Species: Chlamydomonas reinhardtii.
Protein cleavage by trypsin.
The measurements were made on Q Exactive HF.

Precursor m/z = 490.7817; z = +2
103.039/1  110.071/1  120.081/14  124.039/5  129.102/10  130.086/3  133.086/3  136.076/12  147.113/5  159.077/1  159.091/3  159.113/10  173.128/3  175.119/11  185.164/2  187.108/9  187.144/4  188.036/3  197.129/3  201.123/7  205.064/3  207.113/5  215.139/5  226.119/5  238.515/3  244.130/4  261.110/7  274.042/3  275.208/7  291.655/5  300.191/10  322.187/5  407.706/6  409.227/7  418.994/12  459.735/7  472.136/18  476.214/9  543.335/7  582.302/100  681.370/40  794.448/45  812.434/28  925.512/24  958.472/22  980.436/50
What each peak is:
ion	m/z
y1 +R	175.119
y2 +F	322.187
y4 +PY	582.302
y4++	291.655
y5 +V	681.370
y6 +L	794.448
b2 +SV	187.108
b3 +L	300.191
a2	159.113
int(VP)	197.129
immonium F	120.081
immonium Y	136.076
Best match: SVLVPYFR
Conf.: almost certain
PTMs: none | Calculated mass: 979.5491 Da | Explained intensity: 48% | Bonds covered: 5 of 7 | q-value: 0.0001 | Organism: Chlamydomonas reinhardtii | Measured neutral mass: 979.549 Da